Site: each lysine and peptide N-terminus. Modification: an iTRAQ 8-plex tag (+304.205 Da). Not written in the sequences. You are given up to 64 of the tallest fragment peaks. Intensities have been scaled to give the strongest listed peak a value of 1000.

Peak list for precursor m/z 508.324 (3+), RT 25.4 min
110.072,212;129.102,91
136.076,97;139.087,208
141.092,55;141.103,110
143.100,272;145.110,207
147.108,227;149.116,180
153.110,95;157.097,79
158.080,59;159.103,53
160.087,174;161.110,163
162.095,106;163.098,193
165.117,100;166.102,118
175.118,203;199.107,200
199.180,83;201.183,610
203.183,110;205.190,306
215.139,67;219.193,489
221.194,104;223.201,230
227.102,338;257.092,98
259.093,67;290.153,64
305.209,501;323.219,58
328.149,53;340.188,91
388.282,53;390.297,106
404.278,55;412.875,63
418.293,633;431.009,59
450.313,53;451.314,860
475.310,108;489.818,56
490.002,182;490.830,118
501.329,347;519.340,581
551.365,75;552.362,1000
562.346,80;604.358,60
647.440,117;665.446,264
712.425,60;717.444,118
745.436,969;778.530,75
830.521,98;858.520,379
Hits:
1. ITPELLTK 99%
Modifications: only the fixed ones
Formula: C56[13C]14H123N15[15N]2O19
Backbone bonds with an ion: 6 of 7
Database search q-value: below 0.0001
Precursor neutral mass: 1521.950 Da
Assigned peaks: internal TP = 199.107, internal LT = 215.139, internal PE = 227.102, whole tag = 305.209, internal TPE = 328.149, a1 = 390.297, b1 = 418.293, y1 = 451.314, b2-H2O = 501.329, b2 = 519.340, y2 = 552.362, y3-H2O = 647.440, y3 = 665.446, a4 = 717.444, b4 = 745.436, y4 = 778.530, a5 = 830.521, b5 = 858.520

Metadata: In terms of species, the sample is from Acanthochromis polyacanthus. Sample details: material: whole brain; time: juvenile, 5 weeks old; extract: protein, tryptic peptides, SCX fractionated; mixed channels: control and elevated CO2 (short-term, long-term, inter-generational) for sensitive and tolerant parental phenotypes. Cleavage enzyme: trypsin. Source instrument: Q Exactive HF.